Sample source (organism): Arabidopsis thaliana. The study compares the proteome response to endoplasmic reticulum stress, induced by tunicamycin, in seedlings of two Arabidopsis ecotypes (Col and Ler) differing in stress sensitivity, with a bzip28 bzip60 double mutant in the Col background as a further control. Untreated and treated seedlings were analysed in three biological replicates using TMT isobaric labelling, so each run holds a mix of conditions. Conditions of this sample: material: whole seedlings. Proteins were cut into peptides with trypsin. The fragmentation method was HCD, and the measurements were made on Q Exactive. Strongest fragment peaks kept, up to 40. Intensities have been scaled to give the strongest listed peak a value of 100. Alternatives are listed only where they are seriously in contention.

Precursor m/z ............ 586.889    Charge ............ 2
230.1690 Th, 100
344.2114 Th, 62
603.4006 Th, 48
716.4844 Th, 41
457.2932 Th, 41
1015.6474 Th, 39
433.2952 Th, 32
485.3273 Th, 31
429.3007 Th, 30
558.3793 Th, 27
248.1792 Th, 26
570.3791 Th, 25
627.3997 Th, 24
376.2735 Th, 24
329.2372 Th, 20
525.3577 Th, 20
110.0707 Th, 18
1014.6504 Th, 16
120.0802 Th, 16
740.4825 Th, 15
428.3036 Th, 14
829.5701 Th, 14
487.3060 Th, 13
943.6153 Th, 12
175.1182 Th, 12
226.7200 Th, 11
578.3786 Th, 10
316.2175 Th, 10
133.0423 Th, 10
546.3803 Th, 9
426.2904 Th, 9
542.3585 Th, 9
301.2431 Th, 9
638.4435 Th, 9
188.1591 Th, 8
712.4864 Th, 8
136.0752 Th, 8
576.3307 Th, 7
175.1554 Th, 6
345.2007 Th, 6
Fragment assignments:
- y1 +K(tmt), 376.2735
- y2 +G, 433.2952
- y3 +L, 546.3803
- y4 +G, 603.4006
- y5 +L, 716.4844
- y6 +I, 829.5701
- b1 +(tmt)-N, 344.2114
- b2 +I, 457.2932
- b3 +L, 570.3791
- b4 +G, 627.3997
- b5 +L, 740.4825
- a1, 316.2175
- a2, 429.3007
- a5, 712.4864
- parent-17^2+, 578.3786
- tag ion, 230.1690
Candidates: {"(tmt)-NILGLGK(tmt)": 0.99}
PTMs: a TMT 6/10/11-plex tag on the N-terminus and a TMT 6/10/11-plex tag on K7; Calculated monoisotopic mass: 1171.7694 Da; Measured neutral mass: 1171.763 Da